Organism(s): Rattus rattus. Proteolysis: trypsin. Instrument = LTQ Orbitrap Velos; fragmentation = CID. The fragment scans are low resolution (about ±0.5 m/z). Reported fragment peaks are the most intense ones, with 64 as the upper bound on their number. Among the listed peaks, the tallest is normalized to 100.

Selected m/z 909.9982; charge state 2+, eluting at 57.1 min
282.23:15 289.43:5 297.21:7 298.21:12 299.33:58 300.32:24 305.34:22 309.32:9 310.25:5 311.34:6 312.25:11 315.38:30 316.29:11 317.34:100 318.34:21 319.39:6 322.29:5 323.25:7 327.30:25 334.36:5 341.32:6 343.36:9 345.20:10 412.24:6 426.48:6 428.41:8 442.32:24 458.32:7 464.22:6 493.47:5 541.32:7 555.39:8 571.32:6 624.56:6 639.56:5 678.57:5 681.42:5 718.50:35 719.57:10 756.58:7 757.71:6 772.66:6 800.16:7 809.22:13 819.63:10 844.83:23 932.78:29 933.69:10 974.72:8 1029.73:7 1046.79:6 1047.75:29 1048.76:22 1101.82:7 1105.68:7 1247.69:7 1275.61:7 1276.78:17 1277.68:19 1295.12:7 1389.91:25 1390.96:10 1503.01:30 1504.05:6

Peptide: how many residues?
The peptide is 14 residues long.

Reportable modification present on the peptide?
Yes, this peptide carries an iTRAQ 8-plex tag on the N-terminus.

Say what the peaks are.
299.33 (y(3)-H2O), 317.34 (y(3)), 442.32 (b(1)), 555.39 (b(2)), 718.50 (b(3)), 719.57 (b(3) iso1), 772.66 (y(8)), 809.22 (b(12)^2), 819.63 (b(4)), 844.83 (b(13)^2), 932.78 (b(5)), 933.69 (b(5) iso1), 1029.73 (b(6)-H2O), 1047.75 (b(6)), 1048.76 (b(6) iso1), 1101.82 (y(11)), 1247.69 (y(12)-NH3), 1276.78 (b(9)), 1389.91 (b(10)), 1390.96 (b(10) iso1), 1503.01 (b(11)), 1504.05 (b(11) iso1)

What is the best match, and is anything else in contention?
1) (itraq8)-HLYTLDGGDIINAL, 99%

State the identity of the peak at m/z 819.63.
For m/z 819.63, the assignment is b(4): the first 4 residues (HLYT), charge 1+.

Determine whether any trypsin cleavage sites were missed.
Zero missed sites.

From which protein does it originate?
Small ribosomal subunit protein RACK1 (Rack1, P63245, Rattus norvegicus), residues 226 to 239; number of other genes with the same peptide: 1.